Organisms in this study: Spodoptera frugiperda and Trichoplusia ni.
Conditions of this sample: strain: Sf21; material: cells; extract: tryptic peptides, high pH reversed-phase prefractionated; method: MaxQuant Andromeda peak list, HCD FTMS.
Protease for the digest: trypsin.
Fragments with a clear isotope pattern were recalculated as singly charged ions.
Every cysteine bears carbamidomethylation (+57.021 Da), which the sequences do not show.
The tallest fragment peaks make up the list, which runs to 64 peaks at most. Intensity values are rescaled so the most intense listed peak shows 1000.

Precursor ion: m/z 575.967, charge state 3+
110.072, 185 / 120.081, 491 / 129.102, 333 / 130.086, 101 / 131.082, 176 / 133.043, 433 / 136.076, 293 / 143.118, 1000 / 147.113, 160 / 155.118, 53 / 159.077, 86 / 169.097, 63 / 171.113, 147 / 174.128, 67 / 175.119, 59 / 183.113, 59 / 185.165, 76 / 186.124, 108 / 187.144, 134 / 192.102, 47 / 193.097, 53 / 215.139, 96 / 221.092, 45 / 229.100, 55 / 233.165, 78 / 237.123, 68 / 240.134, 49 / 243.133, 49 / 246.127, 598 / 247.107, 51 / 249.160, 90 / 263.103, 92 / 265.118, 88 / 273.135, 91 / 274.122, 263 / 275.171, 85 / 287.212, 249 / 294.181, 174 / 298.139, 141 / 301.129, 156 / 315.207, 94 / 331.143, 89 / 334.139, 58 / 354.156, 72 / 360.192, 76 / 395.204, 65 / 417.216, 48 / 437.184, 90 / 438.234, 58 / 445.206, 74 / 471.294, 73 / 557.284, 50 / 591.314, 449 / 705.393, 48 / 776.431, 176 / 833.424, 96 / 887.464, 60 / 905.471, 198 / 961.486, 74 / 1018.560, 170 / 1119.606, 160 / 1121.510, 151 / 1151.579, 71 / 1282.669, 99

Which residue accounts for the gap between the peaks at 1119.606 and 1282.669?
The gap amounts to 163.063; the matching residue is tyrosine (Y) at residue mass 163.063.

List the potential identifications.
GICLYTLEGKPAEFK
Confidence: 99%

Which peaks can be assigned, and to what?
120.081 (imm F), 129.102 (y1-H2O), 130.086 (y1-NH3), 133.043 (imm C(cam)), 136.076 (imm Y), 143.118 (a2), 147.113 (y1), 169.097 (internal-PA), 171.113 (b2), 186.124 (internal-GK), 187.144 (internal-TL-CO), 215.139 (internal-TL), 237.123 (internal-YT-CO), 243.133 (internal-LE), 246.127 (internal-IC-CO), 247.107 (internal-YT-H2O), 265.118 (internal-YT), 274.122 (internal-IC), 294.181 (y2), 298.139 (internal-PAE), 331.143 (b3), 437.184 (internal-CLY), 445.206 (internal-PAEF), 591.314 (y5), 776.431 (y7), 887.464 (y8-H2O), 905.471 (y8), 1018.560 (y9), 1119.606 (y10), 1282.669 (y11)